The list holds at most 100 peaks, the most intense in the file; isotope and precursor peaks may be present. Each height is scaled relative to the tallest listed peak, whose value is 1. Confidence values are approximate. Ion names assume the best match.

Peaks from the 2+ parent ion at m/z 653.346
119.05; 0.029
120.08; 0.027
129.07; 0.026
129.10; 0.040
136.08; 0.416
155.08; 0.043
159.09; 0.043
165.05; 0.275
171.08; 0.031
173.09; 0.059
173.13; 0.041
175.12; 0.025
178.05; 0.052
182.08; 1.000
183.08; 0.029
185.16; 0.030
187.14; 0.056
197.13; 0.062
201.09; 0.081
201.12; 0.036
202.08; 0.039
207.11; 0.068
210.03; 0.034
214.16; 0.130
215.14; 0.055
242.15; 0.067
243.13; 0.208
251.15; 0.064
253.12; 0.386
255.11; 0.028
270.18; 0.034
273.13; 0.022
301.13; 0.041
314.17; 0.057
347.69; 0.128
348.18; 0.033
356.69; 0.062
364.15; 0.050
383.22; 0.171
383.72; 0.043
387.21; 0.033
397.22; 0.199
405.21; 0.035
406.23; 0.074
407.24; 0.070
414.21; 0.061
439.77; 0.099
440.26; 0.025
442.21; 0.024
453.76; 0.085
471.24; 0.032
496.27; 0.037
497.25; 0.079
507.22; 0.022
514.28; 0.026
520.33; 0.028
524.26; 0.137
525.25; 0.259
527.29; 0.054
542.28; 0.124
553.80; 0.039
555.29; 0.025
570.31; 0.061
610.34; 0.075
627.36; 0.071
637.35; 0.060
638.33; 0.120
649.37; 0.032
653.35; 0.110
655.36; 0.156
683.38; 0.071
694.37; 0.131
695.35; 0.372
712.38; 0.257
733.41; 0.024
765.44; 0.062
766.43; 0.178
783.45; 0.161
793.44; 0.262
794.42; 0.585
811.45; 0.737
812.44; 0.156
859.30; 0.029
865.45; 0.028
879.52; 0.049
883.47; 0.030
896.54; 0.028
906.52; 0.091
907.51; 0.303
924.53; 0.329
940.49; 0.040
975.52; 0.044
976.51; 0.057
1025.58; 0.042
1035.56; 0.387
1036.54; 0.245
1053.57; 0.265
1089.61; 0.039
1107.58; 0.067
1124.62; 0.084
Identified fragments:
182.08: y1 +Y
253.12: y2 +A
242.15: b2 +QL
405.21: b3 +Y
542.28: b4 +H
655.36: b5 +L
712.38: b6 +G
356.69: b6^2+
811.45: b7 +V
406.23: b7^2+
924.53: b8 +I
1053.57: b9 +E
527.29: b9^2+
1124.62: b10 +A
364.15: y3-18
883.47: y8-18
387.21: b3-18
524.26: b4-18
525.25: b4-17
637.35: b5-18
638.33: b5-17
694.37: b6-18
695.35: b6-17
347.69: b6-18^2+
348.18: b6-17^2+
793.44: b7-18
794.42: b7-17
397.22: b7-18^2+
906.52: b8-18
907.51: b8-17
453.76: b8-18^2+
1035.56: b9-18
1036.54: b9-17
1107.58: b10-17
553.80: b10-18^2+
214.16: a2
514.28: a4
627.36: a5
783.45: a7
896.54: a8
1025.58: a9
653.35: precursor^2+
173.09: int(EA-28)
183.08: int(EA-18)
201.09: int(EA)
215.14: int(IE-28)
243.13: int(IE)
251.15: int(HL)
270.18: int(LGV)
273.13: int(YH-28)
301.13: int(YH)
314.17: int(IEA)
407.24: int(HLGV)
414.21: int(LYH)
136.08: Y immonium
Possible identities:
1. QLYHLGVIEAY (prob. 0.99)
Monoisotopic mass: 1304.6765 Da; Share of listed intensity explained: 78%; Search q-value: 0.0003; Taxon: Mus musculus; Observed mass: 1304.677 Da; Peptide ends: one end was not made by the enzyme

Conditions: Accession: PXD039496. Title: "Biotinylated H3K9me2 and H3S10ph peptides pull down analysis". The material is from Mus musculus. Sample conditions: strain: EGFP-SSC cell line; material: spermatogonial stem cell lysate; treatment: H3K9me2 peptide bait; time: 48 h differentiation co-culture; extract: biotin-streptavidin peptide pull-down, on-bead digest. Protein digestion was performed with trypsin. Spectrometer: Orbitrap Fusion Lumos. Multiply charged fragments may be listed at their singly charged m/z, since the data were charge-deconvoluted.